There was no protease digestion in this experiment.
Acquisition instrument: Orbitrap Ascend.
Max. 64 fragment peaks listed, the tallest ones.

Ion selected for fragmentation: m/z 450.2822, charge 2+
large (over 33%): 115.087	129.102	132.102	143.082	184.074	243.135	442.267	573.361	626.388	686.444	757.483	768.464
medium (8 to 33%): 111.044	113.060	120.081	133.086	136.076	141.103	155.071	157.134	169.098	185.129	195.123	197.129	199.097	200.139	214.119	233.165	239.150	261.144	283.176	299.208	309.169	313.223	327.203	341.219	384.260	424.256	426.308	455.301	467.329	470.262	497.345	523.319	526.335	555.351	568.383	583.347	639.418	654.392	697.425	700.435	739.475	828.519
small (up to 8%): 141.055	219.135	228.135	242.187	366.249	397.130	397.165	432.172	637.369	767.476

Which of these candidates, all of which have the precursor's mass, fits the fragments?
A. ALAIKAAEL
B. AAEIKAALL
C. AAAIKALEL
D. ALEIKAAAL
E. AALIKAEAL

C. How many b and y ions match? 8 for A, 5 for B, 13 for C, 7 for D and 8 for E.

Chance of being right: 0.99
Matched peaks: y1 = 132.102; y2 = 261.144; y5 = 573.361; y6 = 686.444; y7 = 757.483; y8 = 828.519; b2 = 143.082; b3 = 214.119; b4 = 327.203; b5 = 455.301; b6 = 526.335; b7 = 639.418; b8 = 768.464; y2-H2O = 243.135; y5-H2O = 555.351; y7-H2O = 739.475; a2 = 115.087; a4 = 299.208; internal-AI-CO = 157.134; internal-AI = 185.129; internal-KA = 200.139; internal-IK = 242.187; internal-AIK = 313.223; internal-AAIK = 384.260; internal-IKAL = 426.308; internal-KALE = 442.267